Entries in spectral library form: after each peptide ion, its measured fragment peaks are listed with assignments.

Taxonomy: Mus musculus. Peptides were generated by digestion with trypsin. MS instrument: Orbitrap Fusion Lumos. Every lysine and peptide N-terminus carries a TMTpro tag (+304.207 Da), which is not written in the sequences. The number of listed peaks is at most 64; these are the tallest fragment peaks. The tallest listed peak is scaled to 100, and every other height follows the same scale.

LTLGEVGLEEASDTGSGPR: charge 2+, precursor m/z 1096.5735
175.118 5 y1
212.139 3
230.169 18
233.179 5
255.144 11 y2-17
272.171 5 y2
304.229 5
305.214 24 tag ion
312.166 10 y3-17
329.192 7 y3
390.303 26 a1
399.197 2 y4-17
416.224 3 y4
418.298 58 b1
451.319 4
456.219 3 y5-17
468.277 3
473.246 8 y5
475.319 5
491.351 3 a2
501.334 6 b2-18
519.345 33 b2
530.266 5
556.281 3 y6-18
574.293 100 y6
604.434 7 a3
614.419 6 b3-18
632.430 15 b3
672.298 3 y7-17
689.321 4 y7
689.451 9 b4
776.352 5 y8
790.499 6 a5
818.492 25 b5
824.518 4
847.388 19 y9
917.561 12 b6
974.583 12 b7
976.432 12 y10
1087.667 4 b8
1105.474 7 y11
1216.703 3 b9
1218.558 4 y12
1275.581 17 y13
1345.751 3 b10
1374.646 11 y14
1375.650 26
1503.690 4 y15
1504.692 8
1543.710 3
1560.713 10 y16
1561.714 35
1618.845 3 b13
1619.850 6
1673.797 5 y17
1674.798 18
1731.814 3
1757.839 3
1774.844 6 y18
1775.844 30
1888.929 5
1963.972 7
2149.108 3
2175.126 8
Conf.: 99%